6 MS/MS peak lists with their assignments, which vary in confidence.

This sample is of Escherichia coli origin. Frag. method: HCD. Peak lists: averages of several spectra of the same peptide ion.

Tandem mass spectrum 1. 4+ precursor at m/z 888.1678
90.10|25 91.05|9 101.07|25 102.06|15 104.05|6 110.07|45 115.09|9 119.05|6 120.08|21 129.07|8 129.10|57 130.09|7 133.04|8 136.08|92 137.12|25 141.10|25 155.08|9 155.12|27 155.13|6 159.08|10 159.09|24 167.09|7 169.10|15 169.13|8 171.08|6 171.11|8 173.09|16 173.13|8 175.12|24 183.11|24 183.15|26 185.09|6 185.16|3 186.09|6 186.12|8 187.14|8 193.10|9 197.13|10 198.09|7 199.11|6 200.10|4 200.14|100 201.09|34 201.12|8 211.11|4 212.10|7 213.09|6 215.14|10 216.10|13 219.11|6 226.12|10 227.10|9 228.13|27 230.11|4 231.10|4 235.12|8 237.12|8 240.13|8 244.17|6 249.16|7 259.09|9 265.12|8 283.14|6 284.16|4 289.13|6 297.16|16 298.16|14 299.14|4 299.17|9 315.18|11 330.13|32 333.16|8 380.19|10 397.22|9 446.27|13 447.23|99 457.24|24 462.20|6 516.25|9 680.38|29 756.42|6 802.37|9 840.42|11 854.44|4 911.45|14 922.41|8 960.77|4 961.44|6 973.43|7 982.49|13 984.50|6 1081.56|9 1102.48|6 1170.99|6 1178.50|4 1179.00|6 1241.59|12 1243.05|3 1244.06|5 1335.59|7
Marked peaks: immonium Q (101.07); immonium E (102.06); immonium H (110.07); immonium C(cam) (133.04); immonium W (159.09); y1+ (175.12); a2+ (200.14); b2-NH3+ (211.11); b2+ (228.13); b3+ (299.17); internal-AEE (330.13); internal-PIW (397.22); y4+ (446.27); y6+ (680.38); y7+ (840.42); y8+ (911.45); y24+++ (960.77); y9+ (982.49); y10+ (1081.56); y20++ (1178.50); y20++ isotope (1179.00); y11+ (1241.59); y22++ (1335.59)
Matches:
1. NIAEEIPIWKEELC(cam)TQCNHC(cam)VAAC(cam)PHSAIR - probable, 90%
Monoisotopic mass: 3548.6421 Da
Protein match: Probable pyruvate-flavodoxin oxidoreductase (ydbK, P52647)

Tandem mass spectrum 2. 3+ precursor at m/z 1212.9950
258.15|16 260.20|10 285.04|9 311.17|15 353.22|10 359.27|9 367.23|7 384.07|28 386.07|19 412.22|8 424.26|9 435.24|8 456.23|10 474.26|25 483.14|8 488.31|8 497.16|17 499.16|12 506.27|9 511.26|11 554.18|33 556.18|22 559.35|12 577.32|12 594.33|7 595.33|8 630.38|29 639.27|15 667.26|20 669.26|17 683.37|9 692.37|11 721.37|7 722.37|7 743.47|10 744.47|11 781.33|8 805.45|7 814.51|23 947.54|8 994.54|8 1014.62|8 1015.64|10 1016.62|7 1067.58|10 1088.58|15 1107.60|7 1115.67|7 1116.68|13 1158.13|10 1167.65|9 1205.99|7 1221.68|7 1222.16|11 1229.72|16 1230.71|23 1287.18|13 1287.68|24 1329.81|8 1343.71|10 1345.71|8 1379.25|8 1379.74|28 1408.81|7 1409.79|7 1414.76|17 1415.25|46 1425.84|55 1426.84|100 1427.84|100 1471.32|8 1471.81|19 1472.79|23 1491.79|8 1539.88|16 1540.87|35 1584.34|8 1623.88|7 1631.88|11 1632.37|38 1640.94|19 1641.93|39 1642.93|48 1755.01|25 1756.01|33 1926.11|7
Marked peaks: y2+ (260.20); internal-PVN (311.17); y3+ (359.27); internal-PVNT (412.22); y4+ (488.31); y5+ (559.35); y6+ (630.38); b6+ (683.37); y7+ (743.47); y8+ (814.51); y10+ (1014.62); y11+ (1115.67); y12+ (1229.72); y12+ isotope (1230.71); y14-NH3+ (1408.81); y14-NH3+ isotope (1409.79); y14+ (1425.84); y15+ (1540.87); y16-H2O+ (1623.88); y16+ (1641.93); y16+ isotope (1642.93); y17+ (1755.01); y17+ isotope (1756.01)
Matches:
1. N(deam)LVQQVAKTC(cam)PKAC(cam)IGIITN(deam)PVNTTVAIAAEVLK - possible, 45%
2. N(deam)LVQQVAKTC(cam)PKAC(cam)IGIITNPVN(deam)TTVAIAAEVLK - possible, 45%
The site of the modification is ambiguous.
Protein match: Malate dehydrogenase (mdh, P61889)

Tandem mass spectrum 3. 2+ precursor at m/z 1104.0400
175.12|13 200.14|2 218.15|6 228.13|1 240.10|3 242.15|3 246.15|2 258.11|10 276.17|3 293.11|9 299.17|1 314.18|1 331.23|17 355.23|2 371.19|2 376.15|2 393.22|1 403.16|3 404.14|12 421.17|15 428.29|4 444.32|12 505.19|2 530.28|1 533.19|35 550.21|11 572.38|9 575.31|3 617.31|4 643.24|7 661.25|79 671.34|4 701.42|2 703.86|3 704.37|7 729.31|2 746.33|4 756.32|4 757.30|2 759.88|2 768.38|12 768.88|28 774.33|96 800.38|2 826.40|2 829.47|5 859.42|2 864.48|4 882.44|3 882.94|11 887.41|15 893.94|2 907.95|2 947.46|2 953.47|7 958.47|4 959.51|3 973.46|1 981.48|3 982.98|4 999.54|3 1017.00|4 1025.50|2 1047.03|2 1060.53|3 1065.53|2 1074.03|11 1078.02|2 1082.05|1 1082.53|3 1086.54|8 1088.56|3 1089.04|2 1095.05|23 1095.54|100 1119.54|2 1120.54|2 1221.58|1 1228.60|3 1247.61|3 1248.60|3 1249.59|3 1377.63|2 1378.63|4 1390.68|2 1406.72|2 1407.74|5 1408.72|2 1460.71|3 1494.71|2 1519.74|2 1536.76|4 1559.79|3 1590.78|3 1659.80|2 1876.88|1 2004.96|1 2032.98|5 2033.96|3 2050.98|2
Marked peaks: y1+ (175.12); y2+ (246.15); y3+ (393.22); y4+ (530.28); y5+ (617.31); y11++ (703.86); b12++ (746.33); y12-NH3++ (759.88); y12++ (768.38); y7+ (829.47); y14++ (882.44); b15++ (907.95); y8+ (958.47); y16-H2O++ (973.46); b16++ (981.48); b17++ (1017.00); parent-H2O++ (1095.05); parent-NH3++ (1095.54); b9+ (1120.54); a10+ (1221.58); b10+ (1249.59); b11+ (1378.63); y11+ (1406.72); b13+ (1590.78); b14-H2O+ (1659.80); a17+ (2004.96); b17+ (2032.98); b17+ isotope (2033.96)
Matches:
1. N(deam)KAELDEYREELVSHFAR - probable, 90%
2. NKAELDEYR(cit)EELVSHFAR - unlikely, 5%
The site of the modification is ambiguous.
Monoisotopic mass: 2206.0655 Da
Protein match: Z-ring associated protein G (zapG, P0ADW3)

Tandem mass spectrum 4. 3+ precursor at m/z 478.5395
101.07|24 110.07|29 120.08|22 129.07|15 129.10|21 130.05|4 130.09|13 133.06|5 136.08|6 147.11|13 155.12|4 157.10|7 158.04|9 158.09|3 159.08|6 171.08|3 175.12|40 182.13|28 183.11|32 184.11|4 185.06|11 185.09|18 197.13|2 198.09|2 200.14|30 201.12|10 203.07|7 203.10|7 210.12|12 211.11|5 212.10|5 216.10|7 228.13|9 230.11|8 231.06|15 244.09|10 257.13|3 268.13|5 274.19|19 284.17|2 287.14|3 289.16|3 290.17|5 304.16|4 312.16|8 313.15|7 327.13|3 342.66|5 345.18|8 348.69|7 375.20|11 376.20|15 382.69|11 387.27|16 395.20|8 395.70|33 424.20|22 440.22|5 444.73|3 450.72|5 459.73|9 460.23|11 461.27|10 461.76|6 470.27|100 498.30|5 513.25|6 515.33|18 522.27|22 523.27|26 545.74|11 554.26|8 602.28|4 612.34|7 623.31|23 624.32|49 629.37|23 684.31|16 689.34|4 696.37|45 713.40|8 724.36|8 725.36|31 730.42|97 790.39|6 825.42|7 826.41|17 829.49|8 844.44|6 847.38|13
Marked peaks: immonium Q (101.07); immonium H (110.07); immonium Y (136.08); y1-NH3+ (158.09); y1+ (175.12); a2+ (203.07); b2+ (231.06); y4++ (257.13); y2+ (289.16); y6++ (342.66); y3+ (376.20); y7++ (424.20); y4+ (513.25); y9++ (545.74); y10++ (602.28); y6+ (684.31); y7+ (847.38)
Matches:
1. N(deam)DLDQYGNHSNR - confident, 99%
Monoisotopic mass: 1432.5967 Da
Protein match: Trimethylamine-N-oxide reductase 1 (torA, P33225)

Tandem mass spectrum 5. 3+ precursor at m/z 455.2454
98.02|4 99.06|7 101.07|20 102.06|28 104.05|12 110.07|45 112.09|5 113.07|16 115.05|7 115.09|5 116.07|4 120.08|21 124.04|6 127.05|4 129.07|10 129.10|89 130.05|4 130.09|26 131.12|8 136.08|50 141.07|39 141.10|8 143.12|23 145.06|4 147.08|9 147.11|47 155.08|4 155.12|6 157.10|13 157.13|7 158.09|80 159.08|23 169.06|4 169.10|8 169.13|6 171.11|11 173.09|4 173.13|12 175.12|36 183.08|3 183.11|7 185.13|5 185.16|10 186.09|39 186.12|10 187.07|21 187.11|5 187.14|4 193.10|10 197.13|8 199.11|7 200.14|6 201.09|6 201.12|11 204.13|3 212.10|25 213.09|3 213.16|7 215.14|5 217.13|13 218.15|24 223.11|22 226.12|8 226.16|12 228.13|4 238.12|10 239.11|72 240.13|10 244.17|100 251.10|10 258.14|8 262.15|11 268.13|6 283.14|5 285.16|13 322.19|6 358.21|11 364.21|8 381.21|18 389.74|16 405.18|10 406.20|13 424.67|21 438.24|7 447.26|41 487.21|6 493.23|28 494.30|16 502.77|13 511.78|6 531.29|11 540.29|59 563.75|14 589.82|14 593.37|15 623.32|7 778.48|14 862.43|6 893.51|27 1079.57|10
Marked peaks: immonium E (102.06); y1-H2O+ (129.10); y1-NH3+ (130.09); immonium Y (136.08); y1+ (147.11); a2+ (158.09); b2-NH3+ (169.06); b2+ (186.09); y2-H2O+ (200.14); y2-NH3+ (201.12); y2+ (218.15); internal-AVG (228.13); b3-NH3+ (268.13); b3+ (285.16); y3+ (381.21); y7++ (389.74); y8++ (447.26); y4+ (494.30); y9-H2O++ (502.77); y9++ (511.78); y10-H2O++ (531.29); y10++ (540.29); y11++ (589.82); y5+ (593.37); y7+ (778.48); y8+ (893.51); y10+ (1079.57)
Matches:
1. NAVGEN(deam)GKVLYAK - confident, 99%
Monoisotopic mass: 1362.7143 Da
Protein match: Periplasmic beta-glucosidase (bglX, P33363)

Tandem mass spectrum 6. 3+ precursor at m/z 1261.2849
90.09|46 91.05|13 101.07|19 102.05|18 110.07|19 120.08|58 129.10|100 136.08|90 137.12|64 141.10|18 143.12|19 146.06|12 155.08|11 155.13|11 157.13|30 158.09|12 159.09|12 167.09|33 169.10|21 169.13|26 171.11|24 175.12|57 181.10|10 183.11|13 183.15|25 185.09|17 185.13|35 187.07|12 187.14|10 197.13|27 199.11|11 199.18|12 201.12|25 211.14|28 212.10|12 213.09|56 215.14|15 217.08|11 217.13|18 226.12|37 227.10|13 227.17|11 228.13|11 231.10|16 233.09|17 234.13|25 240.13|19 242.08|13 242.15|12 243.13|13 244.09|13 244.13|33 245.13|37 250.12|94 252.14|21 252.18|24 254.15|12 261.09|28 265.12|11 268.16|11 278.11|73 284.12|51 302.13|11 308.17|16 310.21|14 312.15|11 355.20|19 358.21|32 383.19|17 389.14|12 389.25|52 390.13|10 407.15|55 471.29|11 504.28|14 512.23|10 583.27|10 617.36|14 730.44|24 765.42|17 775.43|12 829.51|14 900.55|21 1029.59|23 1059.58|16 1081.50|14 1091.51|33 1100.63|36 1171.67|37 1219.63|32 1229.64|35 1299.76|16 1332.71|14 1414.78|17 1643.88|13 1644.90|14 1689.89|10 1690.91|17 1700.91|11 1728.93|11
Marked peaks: immonium Q (101.07); immonium E (102.05); immonium F (120.08); immonium Y (136.08); y1-NH3+ (158.09); y1+ (175.12); y4-NH3++ (244.13); a2+ (250.12); b2-NH3+ (261.09); b2+ (278.11); internal-PDA (284.12); internal-PDAV (383.19); b3-H2O+ (389.14); y3+ (389.25); b3-NH3+ (390.13); b3+ (407.15); y4+ (504.28); internal-PDAVE (512.23); internal-PDAVEA (583.27); y5+ (617.36); y6+ (730.44); y7+ (829.51); y8+ (900.55); y9+ (1029.59); y10+ (1100.63); y11+ (1171.67); y12+ (1299.76); y13+ (1414.78); y16+ (1728.93)
Matches:
1. NYETPDAVEASQKGSN(deam)DFVTNVDKAAEAVIIDTIR - likely, 75%
2. NYETPDAVEASQKGSNDFVTN(deam)VDKAAEAVIIDTIR - unlikely, 10%
The site of the modification is ambiguous.
Protein match: Nus factor SuhB (suhB, P0ADG4)